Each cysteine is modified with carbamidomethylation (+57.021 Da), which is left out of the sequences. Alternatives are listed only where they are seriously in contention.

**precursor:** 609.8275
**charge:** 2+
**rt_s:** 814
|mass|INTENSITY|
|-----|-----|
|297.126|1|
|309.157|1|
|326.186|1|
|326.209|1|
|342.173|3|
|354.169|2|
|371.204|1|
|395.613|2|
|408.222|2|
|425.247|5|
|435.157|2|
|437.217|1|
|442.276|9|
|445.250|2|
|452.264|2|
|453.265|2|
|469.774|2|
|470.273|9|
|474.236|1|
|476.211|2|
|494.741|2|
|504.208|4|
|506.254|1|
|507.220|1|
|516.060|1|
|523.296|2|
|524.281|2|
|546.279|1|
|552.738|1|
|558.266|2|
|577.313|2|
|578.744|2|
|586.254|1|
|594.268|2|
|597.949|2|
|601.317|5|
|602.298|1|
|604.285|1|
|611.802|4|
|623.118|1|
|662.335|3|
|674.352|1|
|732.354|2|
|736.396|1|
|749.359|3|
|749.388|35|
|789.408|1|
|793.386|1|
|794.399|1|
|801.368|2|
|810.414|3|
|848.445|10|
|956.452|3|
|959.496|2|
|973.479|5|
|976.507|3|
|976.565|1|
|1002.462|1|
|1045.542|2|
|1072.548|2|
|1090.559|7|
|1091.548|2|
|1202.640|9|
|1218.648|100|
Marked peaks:
371.204	b3
442.276	a4
452.264	b4-H2O
470.273	b4
504.208	int PENY
506.254	y4-NH3
523.296	y4
601.317	p-NH3++
732.354	y6-NH3
749.388	y6
793.386	b7-NH3
810.414	b7
848.445	y7
956.452	b8-NH3
959.496	y8-NH3
973.479	b8
976.507	y8
1072.548	b9
1090.559	y9
1218.648	p
Rank 1: KNQVPENYVK
Confidence: 0.99
Mods: none
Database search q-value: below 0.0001
From protein: Vitamin B12-dependent ribonucleotide reductase (BruAb1_1048, Q57D87)

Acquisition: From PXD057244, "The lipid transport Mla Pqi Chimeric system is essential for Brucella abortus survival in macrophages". The sample material stems from Brucella abortus. Proteolytic enzyme: trypsin. The measurements were made on timsTOF Pro.